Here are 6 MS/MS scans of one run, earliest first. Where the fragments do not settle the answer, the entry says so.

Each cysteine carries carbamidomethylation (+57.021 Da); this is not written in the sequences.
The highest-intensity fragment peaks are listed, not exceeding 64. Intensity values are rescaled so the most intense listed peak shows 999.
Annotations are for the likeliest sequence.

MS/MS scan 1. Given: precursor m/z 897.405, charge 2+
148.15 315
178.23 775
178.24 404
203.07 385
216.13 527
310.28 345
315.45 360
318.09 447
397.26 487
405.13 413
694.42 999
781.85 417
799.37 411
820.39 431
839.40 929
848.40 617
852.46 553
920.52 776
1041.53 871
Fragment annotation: y3 +HLK = 397.26, y6 +PVT = 694.42, y8 +PE = 920.52, b2 +SD = 203.07, b3 +D = 318.09, b4 +S = 405.13, prec-H3PO4²⁺ = 848.40
Matches: {"SDDSKSSS(+79.97)PEPVTHLK": "45%", "SDDSKS(+79.97)SSPEPVTHLK": "30%", "SDDSKSS(+79.97)SPEPVTHLK": "10%", "SDDS(+79.97)KSSSPEPVTHLK": "5%"}
The peaks do not settle the modification site.
Species: Mus musculus

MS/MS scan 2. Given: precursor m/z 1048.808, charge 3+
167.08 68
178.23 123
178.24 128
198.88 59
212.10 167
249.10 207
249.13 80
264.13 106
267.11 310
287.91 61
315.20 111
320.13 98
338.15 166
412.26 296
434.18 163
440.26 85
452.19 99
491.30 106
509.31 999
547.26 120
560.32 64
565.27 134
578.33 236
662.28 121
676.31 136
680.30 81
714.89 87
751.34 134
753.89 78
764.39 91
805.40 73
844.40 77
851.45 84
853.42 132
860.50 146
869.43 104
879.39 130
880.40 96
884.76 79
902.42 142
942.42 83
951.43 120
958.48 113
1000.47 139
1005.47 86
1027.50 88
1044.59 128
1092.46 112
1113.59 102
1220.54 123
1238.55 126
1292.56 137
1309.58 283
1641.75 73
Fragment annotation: y3 +PAK = 315.20, y4 +P = 412.26, y5 +P = 509.31, y6 +S(+79.97) = 676.31, y9 +PGK = 958.48, b2 +EH = 267.11, b3 +A = 338.15, b4 +N = 452.19, b5 +I = 565.27, b6 +D = 680.30, b7 +A = 751.34, b8 +Q = 879.39, b12 = 1238.55, b13 +A = 1309.58, y6-H3PO4 = 578.33, y8-NH3 = 844.40, y9-H3PO4 = 860.50, y10-H3PO4 = 1027.50, y17-H3PO4²⁺ = 869.43, b2-H2O = 249.10, b3-H2O = 320.13, b4-H2O = 434.18, b5-H2O = 547.26, b6-H2O = 662.28, b11-H2O = 1092.46, b12-H2O = 1220.54, b13-NH3 = 1292.56, internal PN = 212.10
Matches: {"EHANIDAQSGSQAPNPSTTIS(+79.97)PGKS(+79.97)PPPAK": "70%", "EHANIDAQSGSQAPNPS(+79.97)TTISPGKS(+79.97)PPPAK": "15%", "EHANIDAQSGSQAPNPSTT(+79.97)ISPGKS(+79.97)PPPAK": "10%", "EHANIDAQSGSQAPNPST(+79.97)TISPGKS(+79.97)PPPAK": "5%"}
The peaks do not settle the modification site.
Species: Mus musculus

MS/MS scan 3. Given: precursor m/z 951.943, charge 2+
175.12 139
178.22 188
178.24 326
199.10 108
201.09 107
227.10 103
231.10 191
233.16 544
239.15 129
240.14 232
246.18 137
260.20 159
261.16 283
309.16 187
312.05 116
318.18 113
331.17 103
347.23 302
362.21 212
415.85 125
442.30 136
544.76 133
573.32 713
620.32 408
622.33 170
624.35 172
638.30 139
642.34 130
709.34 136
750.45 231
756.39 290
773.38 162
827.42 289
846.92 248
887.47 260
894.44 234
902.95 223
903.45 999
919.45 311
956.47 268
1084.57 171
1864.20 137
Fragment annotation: y2 +LK = 260.20, y3 +S = 347.23, y5 +PE = 573.32, b2 +LF = 261.16, b3 +T = 362.21, y6-H3PO4 = 642.34, y7-H3PO4 = 756.39, y8-H3PO4 = 827.42, y9-H3PO4 = 956.47, y10-H3PO4 = 1084.57, a2 = 233.16, prec-H3PO4²⁺ = 902.95
Matches: {"LFTETEKEANS(+79.97)PESLK": "99%"}
Calculated monoisotopic mass: 1901.8660 Da
Species: Mus musculus

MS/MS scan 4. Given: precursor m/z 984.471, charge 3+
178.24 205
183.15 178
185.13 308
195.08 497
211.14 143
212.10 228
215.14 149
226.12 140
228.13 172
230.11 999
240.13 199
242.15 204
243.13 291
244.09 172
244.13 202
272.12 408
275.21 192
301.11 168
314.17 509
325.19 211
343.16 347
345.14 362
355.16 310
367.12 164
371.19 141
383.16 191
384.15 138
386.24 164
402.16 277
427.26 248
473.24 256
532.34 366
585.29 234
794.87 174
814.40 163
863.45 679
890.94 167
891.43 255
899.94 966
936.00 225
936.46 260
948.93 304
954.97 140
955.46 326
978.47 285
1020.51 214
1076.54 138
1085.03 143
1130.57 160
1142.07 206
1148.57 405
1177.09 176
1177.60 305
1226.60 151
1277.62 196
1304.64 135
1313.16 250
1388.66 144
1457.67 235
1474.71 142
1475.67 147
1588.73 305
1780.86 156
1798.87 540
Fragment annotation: y2 +KK = 275.21, y4 +KE = 532.34, y7 +SED = 863.45, y8 +D = 978.47, y10 +GL = 1148.57, y11 +E = 1277.62, y16²⁺ = 948.93, b2 +TQ = 230.11, b3 +D = 345.14, b4 +G = 402.16, b8 = 814.40, y3-H2O = 386.24, y10-H2O = 1130.57, y12-NH3 = 1388.66, y13-H3PO4 = 1474.71, y14-H3PO4 = 1588.73, y14-H3PO4²⁺ = 794.87, y16-H3PO4 = 1798.87, y16-H3PO4²⁺ = 899.94, y18-H3PO4²⁺ = 1020.51, y19-H3PO4²⁺ = 1085.03, y21-H3PO4²⁺ = 1177.09, b2-H2O = 212.10, b4-H2O = 384.15, internal PL-CO = 183.15, internal AL = 185.13, internal PL = 211.14, internal LE-CO = 215.14, internal QP = 226.12, internal LN = 228.13, internal IQ = 242.15, internal LE = 243.13, internal QD = 244.09, internal DK = 244.13, internal DGV = 272.12, internal QDG = 301.11, internal ALE = 314.17, internal PLN = 325.19, internal DGVA = 343.16, internal EIQ = 371.19, internal ALEI = 427.26, y21-H3PO4²⁺ M+1 = 1177.60
Matches: {"TQDGVALEIQPLNS(+79.97)QEGLDSEDKEKK": "99%"}
Calculated monoisotopic mass: 2950.3809 Da
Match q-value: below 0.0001
Species: Mus musculus

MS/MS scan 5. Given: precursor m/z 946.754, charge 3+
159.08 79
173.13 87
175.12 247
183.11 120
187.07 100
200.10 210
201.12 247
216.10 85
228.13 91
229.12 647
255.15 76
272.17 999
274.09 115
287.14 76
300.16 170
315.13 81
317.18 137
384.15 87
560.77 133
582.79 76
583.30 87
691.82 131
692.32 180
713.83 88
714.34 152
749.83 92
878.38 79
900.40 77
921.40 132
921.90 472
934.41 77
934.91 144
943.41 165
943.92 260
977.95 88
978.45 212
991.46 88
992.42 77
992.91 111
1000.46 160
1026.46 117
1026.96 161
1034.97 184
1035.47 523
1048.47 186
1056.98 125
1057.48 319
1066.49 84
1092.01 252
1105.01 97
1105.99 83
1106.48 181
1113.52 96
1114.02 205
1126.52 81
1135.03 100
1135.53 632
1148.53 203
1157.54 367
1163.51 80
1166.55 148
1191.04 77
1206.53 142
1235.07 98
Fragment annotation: y1 +R = 175.12, y2 +P = 272.17, b2 +LD = 229.12, b3 +A = 300.16, b18²⁺ = 1057.48, y2-NH3 = 255.15, y10-H3PO4²⁺ = 582.79, y12-H3PO4²⁺ = 713.83, y16-H3PO4²⁺ = 943.41, y18-H3PO4²⁺ = 1056.98, y19-H3PO4²⁺ = 1113.52, b18-H2O²⁺ = 1048.47, a2 = 201.12, internal AQS = 287.14, internal DAQ = 315.13, y12-H3PO4²⁺ M+1 = 714.34, y19-H3PO4²⁺ M+1 = 1114.02
Matches: {"LDAQSLNLSQEDFDRYMSGQTS(+79.97)PR": "75%", "LDAQSLNLSQEDFDRYMS(+79.97)GQTSPR": "5%"}
The peaks do not settle the modification site.
Species: Mus musculus

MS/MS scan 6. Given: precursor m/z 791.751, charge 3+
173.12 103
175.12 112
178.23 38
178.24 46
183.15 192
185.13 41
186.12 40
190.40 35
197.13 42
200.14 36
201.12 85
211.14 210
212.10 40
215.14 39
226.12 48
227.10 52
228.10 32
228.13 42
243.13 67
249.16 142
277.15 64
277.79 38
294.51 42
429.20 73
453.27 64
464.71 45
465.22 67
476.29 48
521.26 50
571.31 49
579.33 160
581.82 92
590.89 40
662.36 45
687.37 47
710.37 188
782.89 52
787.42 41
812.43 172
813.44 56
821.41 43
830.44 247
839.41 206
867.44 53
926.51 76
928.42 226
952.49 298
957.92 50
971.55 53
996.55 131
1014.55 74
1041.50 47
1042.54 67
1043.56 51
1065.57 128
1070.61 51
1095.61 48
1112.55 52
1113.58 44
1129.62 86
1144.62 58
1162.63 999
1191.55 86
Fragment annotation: y1 +R = 175.12, y5 = 579.33, y6 +M = 710.37, y7 +E = 839.41, y8 +L = 952.49, y9 +L = 1065.57, y10 +P = 1162.63, y10²⁺ = 581.82, b2 +LS = 201.12, b9 = 928.42, b10 +I = 1041.50, b11 +A = 1112.55, y10-H2O = 1144.62, b7-H3PO4 = 662.36, b9-H3PO4 = 830.44, internal PL-CO = 183.15, internal AI = 185.13, internal VP = 197.13, internal PL = 211.14, internal LE-CO = 215.14, internal LE = 243.13, internal PLLE = 453.27, internal PPPAI = 476.29
Matches: {"LSTS(+79.97)PPPPAIAVPLLEMGFSLR": "75%", "LST(+79.97)SPPPPAIAVPLLEMGFSLR": "20%"}
The peaks do not settle the modification site.
Species: Mus musculus

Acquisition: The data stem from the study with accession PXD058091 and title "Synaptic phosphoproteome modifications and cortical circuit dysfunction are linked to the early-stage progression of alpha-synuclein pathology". Sample: Mus musculus. Sample details: strain: C57; material: sensorimotor cortex homogenate; treatment: alpha-synuclein preformed fibrils; time: 3 months post-injection; extract: phosphopeptide enrichment (PolyMAC). Protease: trypsin. Spectra were acquired by HCD fragmentation; the instrument was Orbitrap Fusion Lumos.